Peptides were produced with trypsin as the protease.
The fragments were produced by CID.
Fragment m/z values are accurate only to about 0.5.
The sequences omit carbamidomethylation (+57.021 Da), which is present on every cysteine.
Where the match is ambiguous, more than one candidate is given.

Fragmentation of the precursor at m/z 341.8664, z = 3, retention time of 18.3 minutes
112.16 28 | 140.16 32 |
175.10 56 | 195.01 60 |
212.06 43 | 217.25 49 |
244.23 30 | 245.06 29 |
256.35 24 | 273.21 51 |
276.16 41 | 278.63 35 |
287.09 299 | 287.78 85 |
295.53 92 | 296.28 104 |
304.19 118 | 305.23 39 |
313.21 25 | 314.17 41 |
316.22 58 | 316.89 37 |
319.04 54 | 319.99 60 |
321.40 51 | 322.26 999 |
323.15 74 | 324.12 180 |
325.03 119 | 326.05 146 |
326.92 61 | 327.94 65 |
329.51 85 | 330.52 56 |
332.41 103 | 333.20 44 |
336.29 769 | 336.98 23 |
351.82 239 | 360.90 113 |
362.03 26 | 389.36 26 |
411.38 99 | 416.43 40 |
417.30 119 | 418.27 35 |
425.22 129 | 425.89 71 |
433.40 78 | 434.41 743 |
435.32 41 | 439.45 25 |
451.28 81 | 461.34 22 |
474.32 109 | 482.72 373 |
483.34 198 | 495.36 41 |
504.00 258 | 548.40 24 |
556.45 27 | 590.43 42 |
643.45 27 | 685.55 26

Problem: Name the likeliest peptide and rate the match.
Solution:
1. RFIREFR, 99%

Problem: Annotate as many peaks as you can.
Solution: 175.10 -> y1, 287.09 -> b4²⁺ or b2-NH3, 304.19 -> b2 or y4²⁺, 322.26 -> y2, 336.29 -> precursor-H2O³⁺, 351.82 -> b5²⁺ or y5-H2O²⁺, 360.90 -> y5²⁺, 389.36 -> a3, 417.30 -> b3, 418.27 -> b3 M+1, 425.22 -> b6²⁺ or y6-H2O²⁺, 434.41 -> y6²⁺, 451.28 -> y3

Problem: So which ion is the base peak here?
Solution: The signal at m/z 322.26 corresponds to y2, namely the last 2 residues (FR), charge 1+.

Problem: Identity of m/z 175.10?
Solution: The peak at m/z 175.10 belongs to y1, i.e. the last residue (R), charge 1+.